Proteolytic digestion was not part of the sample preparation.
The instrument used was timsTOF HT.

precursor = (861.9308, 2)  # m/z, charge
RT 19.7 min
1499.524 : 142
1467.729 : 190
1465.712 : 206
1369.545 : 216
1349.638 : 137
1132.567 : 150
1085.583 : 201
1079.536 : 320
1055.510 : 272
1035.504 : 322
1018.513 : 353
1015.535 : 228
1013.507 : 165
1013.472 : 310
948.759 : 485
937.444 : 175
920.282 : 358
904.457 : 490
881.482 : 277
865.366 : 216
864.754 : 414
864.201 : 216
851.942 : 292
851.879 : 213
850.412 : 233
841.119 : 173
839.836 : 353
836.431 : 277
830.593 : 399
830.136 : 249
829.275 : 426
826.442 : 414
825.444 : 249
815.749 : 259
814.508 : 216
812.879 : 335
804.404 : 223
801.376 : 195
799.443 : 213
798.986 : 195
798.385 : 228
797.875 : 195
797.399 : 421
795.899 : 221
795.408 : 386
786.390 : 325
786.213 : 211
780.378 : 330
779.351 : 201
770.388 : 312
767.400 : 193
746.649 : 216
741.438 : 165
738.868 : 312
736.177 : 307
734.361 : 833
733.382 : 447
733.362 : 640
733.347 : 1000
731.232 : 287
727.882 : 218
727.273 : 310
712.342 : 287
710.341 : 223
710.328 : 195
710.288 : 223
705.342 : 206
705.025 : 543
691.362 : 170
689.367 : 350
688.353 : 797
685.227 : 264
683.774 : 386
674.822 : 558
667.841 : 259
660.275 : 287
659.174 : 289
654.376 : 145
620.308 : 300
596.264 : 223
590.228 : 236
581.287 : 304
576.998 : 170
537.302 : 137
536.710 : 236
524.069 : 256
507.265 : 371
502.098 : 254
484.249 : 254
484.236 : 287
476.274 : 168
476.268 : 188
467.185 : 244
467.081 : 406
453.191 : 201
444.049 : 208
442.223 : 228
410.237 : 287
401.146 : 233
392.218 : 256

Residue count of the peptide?
15 residues in total.

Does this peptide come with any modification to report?
Nope.

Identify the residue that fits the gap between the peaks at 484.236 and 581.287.
The match is proline (P): gap 97.051, residue mass 97.053.

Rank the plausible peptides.
KEPEPEPEVPDTKLD (0.99)

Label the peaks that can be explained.
476.274 (y4), 484.236 (b4), 507.265 (y9^2), 581.287 (b5), 620.308 (y11^2), 674.822 (b12^2), 688.353 (y6), 710.341 (b6), 733.362 (y13^2), 738.868 (b13^2), 770.388 (y7-NH3), 786.390 (b14-H2O^2), 795.408 (b14^2), 797.875 (y14^2), 1013.507 (y9), 1035.504 (b9), 1132.567 (b10), 1465.712 (y13)

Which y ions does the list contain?
y4, y6, y9, y11, y13 and y14.

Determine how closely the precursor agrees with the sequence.
From the calculated m/z, 861.9253, an error of +6.4 ppm follows.

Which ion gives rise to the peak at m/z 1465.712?
m/z 1465.712 is labelled y13, which refers to the last 13 residues (PEPEPEVPDTKLD), charge 1+.

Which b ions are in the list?
b4, b5, b6, b9, b10, b12, b13 and b14.